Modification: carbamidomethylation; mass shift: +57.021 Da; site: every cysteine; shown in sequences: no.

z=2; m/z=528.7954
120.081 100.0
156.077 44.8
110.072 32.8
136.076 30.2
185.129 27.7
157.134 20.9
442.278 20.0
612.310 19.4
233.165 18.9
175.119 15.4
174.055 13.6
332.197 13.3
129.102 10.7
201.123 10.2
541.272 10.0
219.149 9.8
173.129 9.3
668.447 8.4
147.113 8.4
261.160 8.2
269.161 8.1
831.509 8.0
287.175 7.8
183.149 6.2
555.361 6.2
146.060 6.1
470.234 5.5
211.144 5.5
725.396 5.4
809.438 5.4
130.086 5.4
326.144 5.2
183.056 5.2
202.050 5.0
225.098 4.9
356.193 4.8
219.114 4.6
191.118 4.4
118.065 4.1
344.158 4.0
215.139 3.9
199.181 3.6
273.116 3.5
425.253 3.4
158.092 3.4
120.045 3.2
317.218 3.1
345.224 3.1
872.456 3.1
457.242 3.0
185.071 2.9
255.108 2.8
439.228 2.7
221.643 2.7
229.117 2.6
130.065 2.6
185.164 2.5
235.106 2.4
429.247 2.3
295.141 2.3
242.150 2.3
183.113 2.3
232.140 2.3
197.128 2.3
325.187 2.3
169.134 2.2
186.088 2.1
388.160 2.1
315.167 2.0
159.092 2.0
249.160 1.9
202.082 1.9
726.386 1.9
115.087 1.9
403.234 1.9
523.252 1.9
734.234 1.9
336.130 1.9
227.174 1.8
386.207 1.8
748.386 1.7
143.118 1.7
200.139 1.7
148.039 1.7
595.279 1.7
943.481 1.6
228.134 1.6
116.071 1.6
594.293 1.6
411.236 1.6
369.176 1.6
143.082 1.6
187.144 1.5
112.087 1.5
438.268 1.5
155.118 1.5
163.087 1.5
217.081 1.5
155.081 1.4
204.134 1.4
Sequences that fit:
* LAFLAANSLH: near certain
Calculated monoisotopic mass: 1055.5764 Da
Mass error: -0.1 ppm
Bond coverage: 8 of 9
Specificity: one end was not made by the enzyme
Stretches of unproven order: L1-A2
Explained peaks:
- imm. H, 110.072
- internal AA-CO, 115.087
- imm. F, 120.081
- internal AA, 143.082
- y1, 156.077
- a2, 157.134
- internal AN-CO, 158.092
- internal SL-CO, 173.129
- internal SL-H2O, 183.113
- b2, 185.129
- internal AN, 186.088
- internal AF-CO, 191.118
- internal SL, 201.123
- internal NS, 202.082
- internal AF, 219.114
- internal FL-CO, 233.165
- internal FL, 261.160
- y2, 269.161
- internal NSL, 315.167
- b3, 332.197
- internal AANS, 344.158
- y3, 356.193
- internal ANSL, 386.207
- internal AFLA, 403.234
- y4, 470.234
- y5, 541.272
- y6-NH3, 595.279
- y6, 612.310
- y7, 725.396
- y8, 872.456

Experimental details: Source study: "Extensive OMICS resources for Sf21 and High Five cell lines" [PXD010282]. Organisms in this study: Spodoptera frugiperda and Trichoplusia ni. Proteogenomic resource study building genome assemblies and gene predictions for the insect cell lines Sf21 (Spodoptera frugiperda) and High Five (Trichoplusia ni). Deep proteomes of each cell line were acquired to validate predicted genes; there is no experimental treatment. Recorded for this sample: strain: Sf21; material: cells; extract: tryptic peptides, high pH reversed-phase prefractionated; method: MaxQuant Andromeda peak list, HCD FTMS. Proteins were subjected to digestion with trypsin. Charge deconvolution was applied to those fragments whose charge was readable.